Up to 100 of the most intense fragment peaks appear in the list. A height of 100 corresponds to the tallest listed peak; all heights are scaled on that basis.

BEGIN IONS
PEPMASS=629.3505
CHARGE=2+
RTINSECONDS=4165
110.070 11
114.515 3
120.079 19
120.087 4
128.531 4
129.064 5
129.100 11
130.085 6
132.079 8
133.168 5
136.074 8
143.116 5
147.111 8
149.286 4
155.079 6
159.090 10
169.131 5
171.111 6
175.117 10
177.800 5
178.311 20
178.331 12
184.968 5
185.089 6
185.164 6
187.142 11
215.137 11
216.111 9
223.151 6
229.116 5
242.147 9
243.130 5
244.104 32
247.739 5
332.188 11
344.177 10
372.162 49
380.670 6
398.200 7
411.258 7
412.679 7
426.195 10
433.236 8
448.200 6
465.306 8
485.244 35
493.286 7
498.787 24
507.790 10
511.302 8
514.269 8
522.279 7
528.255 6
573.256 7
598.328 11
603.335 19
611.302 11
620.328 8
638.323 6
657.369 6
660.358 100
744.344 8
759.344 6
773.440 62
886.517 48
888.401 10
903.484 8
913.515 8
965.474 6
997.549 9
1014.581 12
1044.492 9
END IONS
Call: GWQLIGGLTNAK
Probability: 0.99
Elemental formula: C57H92N16O16; Calculated monoisotopic mass: 1256.6877 Da; Precursor mass error: -1.0 ppm; Explained intensity: 60%; Bond coverage: 8 of 11; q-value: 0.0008; Observed mass: 1256.686 Da; Residues whose order the peaks leave open: G1-W2, G7-L8, N10-A11
What each peak is: y1 = 147.111, y3 = 332.188, y4 = 433.236, y6 = 603.335, y7 = 660.358, y8 = 773.440, y9 = 886.517, y10 = 1014.581, y10(2+) = 507.790, b2 = 244.104, b3 = 372.162, b4 = 485.244, b5 = 598.328, y1-H2O = 129.100, y1-NH3 = 130.085, y10-NH3 = 997.549, y10-H2O(2+) = 498.787, b6-NH3 = 638.323, a2 = 216.111, int. IG-CO = 143.116, int. IG = 171.111, int. LT-CO = 187.142, int. LT = 215.137, int. QL = 242.147, immonium W = 159.090

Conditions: The study's record names Yarrowia lipolytica and Rhodotorula toruloides. Experimental condition: strain: IFO0880; material: cells; method: label-free data-dependent acquisition, Orbitrap Fusion Lumos. Enzymatic digestion was performed using trypsin. Tandem mass spectra were obtained by HCD.